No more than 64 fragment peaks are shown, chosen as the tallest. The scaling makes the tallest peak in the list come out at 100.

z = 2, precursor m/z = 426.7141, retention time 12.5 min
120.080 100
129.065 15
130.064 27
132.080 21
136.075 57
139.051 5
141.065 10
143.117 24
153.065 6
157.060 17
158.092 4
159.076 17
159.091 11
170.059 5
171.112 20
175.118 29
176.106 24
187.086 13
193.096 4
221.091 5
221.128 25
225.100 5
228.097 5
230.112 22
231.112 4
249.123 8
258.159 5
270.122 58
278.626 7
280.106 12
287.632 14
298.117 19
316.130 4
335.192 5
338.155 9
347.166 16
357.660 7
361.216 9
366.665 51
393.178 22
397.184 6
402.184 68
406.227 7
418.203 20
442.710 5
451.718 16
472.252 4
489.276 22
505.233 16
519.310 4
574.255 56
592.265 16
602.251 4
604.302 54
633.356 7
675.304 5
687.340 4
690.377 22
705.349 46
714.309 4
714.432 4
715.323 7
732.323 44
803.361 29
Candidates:
1. FTDQSVR | 98%
Mods: none | Formula: C36H57N11O13 | Calculated monoisotopic mass: 851.4137 Da | Error: -0.1 ppm | From protein: Piwi domain-containing protein (csr-1, H2KZD5) | Position in protein: 821-827 | Organism: Caenorhabditis elegans | Precursor neutral mass: 851.414 Da | Order not fixed by the main ion series: S5-V6
Peak labels: 175.118 y1 | 361.216 y3 | 489.276 y4 | 604.302 y5 | 705.349 y6 | 249.123 b2 | 158.092 y1-NH3 | 472.252 y4-NH3 | 687.340 y6-H2O | 231.112 b2-H2O | 221.128 a2 | 418.203 precursor-NH3(2+) | 120.080 imm F

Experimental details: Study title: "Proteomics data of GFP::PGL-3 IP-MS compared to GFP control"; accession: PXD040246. Sample source (organism): Caenorhabditis elegans. Conditions of this sample: material: embryos; treatment: heat stress (26 °C); extract: GFP-Trap immunoprecipitation. Protease: trypsin. Fragmentation by HCD; spectra measured on Orbitrap Exploris 480.